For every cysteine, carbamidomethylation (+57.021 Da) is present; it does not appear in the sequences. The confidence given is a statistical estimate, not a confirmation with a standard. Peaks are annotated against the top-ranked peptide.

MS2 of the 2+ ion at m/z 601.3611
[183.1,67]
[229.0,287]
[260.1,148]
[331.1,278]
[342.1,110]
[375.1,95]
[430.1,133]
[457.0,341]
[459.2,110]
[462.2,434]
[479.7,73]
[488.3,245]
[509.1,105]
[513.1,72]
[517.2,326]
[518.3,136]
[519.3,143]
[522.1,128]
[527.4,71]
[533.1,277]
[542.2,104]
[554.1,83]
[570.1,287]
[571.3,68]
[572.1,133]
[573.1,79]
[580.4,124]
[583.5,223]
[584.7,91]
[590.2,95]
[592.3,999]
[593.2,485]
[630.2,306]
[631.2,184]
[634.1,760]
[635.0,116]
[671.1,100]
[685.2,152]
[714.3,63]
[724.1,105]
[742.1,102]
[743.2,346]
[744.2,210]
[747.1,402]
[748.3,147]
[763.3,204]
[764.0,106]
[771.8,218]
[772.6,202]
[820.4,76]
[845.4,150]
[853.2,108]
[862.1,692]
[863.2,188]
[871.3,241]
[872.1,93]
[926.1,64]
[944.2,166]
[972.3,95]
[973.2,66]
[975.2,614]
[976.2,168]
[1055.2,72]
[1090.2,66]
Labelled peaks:
ion	m/z
y2	260.1
y3 or b4	331.1
y4	430.1
b5	459.2
y10-H2O^2	513.1
y5	517.2
y5 iso1	518.3
y10^2	522.1
b6-H2O	554.1
b6	572.1
p-H2O^2	592.3
y6	630.2
b7	685.2
y7	743.2
y7 iso1	744.2
b9 or y8	871.3
y9	972.3
y9 iso1	973.2
b11	1055.2
Proposed peptides: {"ASATQIISVALK": "near certain"}
Chemical formula: C53H96N14O17; Monoisotopic mass: 1200.7078 Da; Matched intensity: 31%; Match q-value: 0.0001

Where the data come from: Protease used: trypsin. Ion dissociation was performed by CID. Fragment m/z values are accurate only to about 0.5.